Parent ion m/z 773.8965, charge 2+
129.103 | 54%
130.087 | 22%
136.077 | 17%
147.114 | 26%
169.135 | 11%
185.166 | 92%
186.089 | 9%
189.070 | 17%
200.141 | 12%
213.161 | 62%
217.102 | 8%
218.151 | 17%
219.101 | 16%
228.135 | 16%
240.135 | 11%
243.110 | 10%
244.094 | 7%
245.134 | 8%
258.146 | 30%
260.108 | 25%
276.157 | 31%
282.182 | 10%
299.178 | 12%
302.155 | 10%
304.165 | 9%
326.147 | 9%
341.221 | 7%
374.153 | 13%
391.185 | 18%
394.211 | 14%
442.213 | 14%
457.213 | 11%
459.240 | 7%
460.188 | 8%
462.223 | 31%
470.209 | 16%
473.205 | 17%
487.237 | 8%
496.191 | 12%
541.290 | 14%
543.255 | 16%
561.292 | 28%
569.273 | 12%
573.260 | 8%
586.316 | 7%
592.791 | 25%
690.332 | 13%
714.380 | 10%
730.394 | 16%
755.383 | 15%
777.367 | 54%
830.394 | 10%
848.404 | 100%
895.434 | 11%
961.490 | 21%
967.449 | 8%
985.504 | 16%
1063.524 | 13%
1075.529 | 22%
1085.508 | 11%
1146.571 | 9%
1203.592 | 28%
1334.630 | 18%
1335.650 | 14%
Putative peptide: VLMGANIASEVADEK (very strong, 99%)
Mods: none | Formula: C65H111N17O24S | Cleavages seen: 13 of 14 | Source protein: Glycerol-3-phosphate dehydrogenase [NAD(+)], cytoplasmic (GPD1, P21695) | Location: 146-160 | Organism: Homo sapiens | Precursor neutral mass: 1545.778 Da
What each peak is:
| m/z | ion |
|---|---|
| 129.103 | y1-H2O+ |
| 130.087 | y1-NH3+ |
| 147.114 | y1+ |
| 185.166 | a2+ |
| 186.089 | internal-AN |
| 189.070 | internal-MG |
| 200.141 | internal-NI-CO |
| 213.161 | b2+ |
| 228.135 | internal-NI |
| 243.110 | internal-GAN |
| 245.134 | internal-LM |
| 258.146 | y2-H2O+ |
| 260.108 | internal-MGA |
| 276.157 | y2+ |
| 302.155 | internal-LMG |
| 374.153 | internal-MGAN |
| 391.185 | y3+ |
| 462.223 | y4+ |
| 561.292 | y5+ |
| 569.273 | b6-NH3+ |
| 690.332 | y6+ |
| 777.367 | y7+ |
| 830.394 | y8-H2O+ |
| 848.404 | y8+ |
| 961.490 | y9+ |
| 1075.529 | y10+ |
| 1146.571 | y11+ |
| 1203.592 | y12+ |
| 1334.630 | y13+ |

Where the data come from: Sampled organism(s): Homo sapiens. The technique used to fragment the peptides was HCD.